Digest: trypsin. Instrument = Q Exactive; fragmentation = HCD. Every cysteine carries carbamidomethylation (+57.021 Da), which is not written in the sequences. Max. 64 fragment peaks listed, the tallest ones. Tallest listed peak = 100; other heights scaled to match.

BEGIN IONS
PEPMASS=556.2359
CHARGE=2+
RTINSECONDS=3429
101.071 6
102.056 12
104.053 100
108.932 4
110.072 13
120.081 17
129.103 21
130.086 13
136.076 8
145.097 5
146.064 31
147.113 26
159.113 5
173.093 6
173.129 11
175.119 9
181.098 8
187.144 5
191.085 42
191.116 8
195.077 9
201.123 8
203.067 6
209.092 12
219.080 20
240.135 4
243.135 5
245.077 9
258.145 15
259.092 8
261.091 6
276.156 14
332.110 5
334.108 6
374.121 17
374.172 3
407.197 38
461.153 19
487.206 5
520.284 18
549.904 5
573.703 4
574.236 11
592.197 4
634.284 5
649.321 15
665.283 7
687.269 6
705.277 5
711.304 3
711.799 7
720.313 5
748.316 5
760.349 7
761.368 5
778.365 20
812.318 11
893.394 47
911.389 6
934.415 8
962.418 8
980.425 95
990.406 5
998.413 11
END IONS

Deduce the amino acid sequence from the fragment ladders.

The precursor sits at m/z 556.2359 with charge 2+, so the neutral mass is 1110.457 Da.

Here is the y series, read from the C-terminus and starting from water plus a proton (19.018):
y1 147.113: +128.095 = K
y2 276.156: +129.043 = E
y3 407.197: +131.041 = M
y4 520.284: +113.087 = L/I
y5 649.321: +129.037 = E
y6 778.365: +129.044 = E
y7 893.394: +115.029 = D
y8 980.425: +87.031 = S
From the last y ion up to MH+: 131.04 = M

b ladder, read from the N-terminal end, beginning with a proton (1.007):
b2 219.080: +218.073 = a mass that would fit A + M(+15.99), or M + S
b3 334.108: +115.028 = D
b5 592.197: +258.089 = possibly E + E
b6 705.277: +113.080 = L/I
Beyond the last b ion, up to the whole peptide (MH+, less water): 388.18 = unidentified residues

MSDEEIMEK, calculated mass 1110.457 Da, is the peptide that was matched. The ladders do not distinguish L from I.

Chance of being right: 0.99
Interpreted peaks: 147.113 y1, 276.156 y2, 407.197 y3, 520.284 y4, 649.321 y5, 778.365 y6, 893.394 y7, 980.425 y8, 219.080 b2, 334.108 b3, 592.197 b5, 705.277 b6, 129.103 y1-H2O, 130.086 y1-NH3, 258.145 y2-H2O, 760.349 y6-H2O, 962.418 y8-H2O, 687.269 b6-H2O, 191.085 a2, 203.067 internal-SD, 243.135 internal-EI, 245.077 internal-DE, 259.092 internal-EE, 261.091 internal-ME, 332.110 internal-SDE, 374.121 internal-DEE, 374.172 internal-EIM, 461.153 internal-SDEE, 487.206 internal-DEEI, 102.056 immonium E, 104.053 immonium M